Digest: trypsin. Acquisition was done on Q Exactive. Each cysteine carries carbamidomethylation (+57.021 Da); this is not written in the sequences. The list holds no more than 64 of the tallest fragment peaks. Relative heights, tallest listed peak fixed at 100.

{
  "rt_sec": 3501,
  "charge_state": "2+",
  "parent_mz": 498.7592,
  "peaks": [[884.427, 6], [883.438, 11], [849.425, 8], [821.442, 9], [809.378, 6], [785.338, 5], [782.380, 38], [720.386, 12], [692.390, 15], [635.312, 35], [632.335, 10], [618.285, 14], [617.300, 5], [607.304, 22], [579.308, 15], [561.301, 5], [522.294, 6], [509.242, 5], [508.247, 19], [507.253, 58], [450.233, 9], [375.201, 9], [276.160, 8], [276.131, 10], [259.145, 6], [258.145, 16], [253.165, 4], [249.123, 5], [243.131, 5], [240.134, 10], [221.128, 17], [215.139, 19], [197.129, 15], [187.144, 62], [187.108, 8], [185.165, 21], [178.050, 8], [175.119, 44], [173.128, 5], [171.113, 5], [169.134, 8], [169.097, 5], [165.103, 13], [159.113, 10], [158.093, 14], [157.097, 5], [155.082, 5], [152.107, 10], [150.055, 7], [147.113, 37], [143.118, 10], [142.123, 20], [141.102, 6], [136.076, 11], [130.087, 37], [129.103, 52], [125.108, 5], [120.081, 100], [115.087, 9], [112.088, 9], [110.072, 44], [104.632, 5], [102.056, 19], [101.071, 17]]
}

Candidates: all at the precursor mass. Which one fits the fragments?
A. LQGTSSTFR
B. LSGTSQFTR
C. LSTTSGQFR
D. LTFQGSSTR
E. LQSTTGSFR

Best fit: D
Per candidate, the matched b and y ions number 2 for A, 3 for B, 2 for C, 6 for D and 2 for E.

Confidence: near certain
Identified fragments: 175.119 -> y1 | 450.233 -> y4 | 507.253 -> y5 | 635.312 -> y6 | 782.380 -> y7 | 215.139 -> b2 | 158.093 -> y1-NH3 | 618.285 -> y6-NH3 | 197.129 -> b2-H2O | 617.300 -> b6-NH3 | 187.144 -> a2 | 221.128 -> internal-TF-CO | 249.123 -> internal-TF | 101.071 -> imm Q | 112.088 -> imm R-NH3 | 120.081 -> imm F